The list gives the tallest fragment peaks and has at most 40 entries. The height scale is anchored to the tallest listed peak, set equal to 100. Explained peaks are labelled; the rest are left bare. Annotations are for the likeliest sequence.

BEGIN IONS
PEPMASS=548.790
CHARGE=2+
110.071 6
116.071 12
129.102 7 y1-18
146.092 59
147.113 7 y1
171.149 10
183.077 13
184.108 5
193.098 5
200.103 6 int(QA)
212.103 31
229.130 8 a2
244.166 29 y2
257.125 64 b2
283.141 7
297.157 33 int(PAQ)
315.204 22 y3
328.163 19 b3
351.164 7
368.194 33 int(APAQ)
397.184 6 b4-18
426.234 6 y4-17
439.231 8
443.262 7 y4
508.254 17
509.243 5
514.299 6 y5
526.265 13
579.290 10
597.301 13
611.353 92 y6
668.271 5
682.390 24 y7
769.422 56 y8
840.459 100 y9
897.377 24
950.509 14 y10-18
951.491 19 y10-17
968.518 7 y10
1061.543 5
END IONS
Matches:
  [Carbamidomethyl]-AQASAPAQAPK: 90%
Monoisotopic mass: 1095.5673 Da | Organism: Mus musculus

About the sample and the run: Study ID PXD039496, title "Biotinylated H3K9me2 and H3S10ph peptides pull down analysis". Derived from Mus musculus. Recorded for this sample: strain: EGFP-SSC cell line; material: spermatogonial stem cell lysate; time: 48 h differentiation co-culture; extract: biotin-streptavidin peptide pull-down, on-bead digest. Proteolysis: trypsin. Instrument of acquisition: Orbitrap Fusion Lumos. Where isotope peaks gave a fragment's charge, it was converted to its singly charged m/z.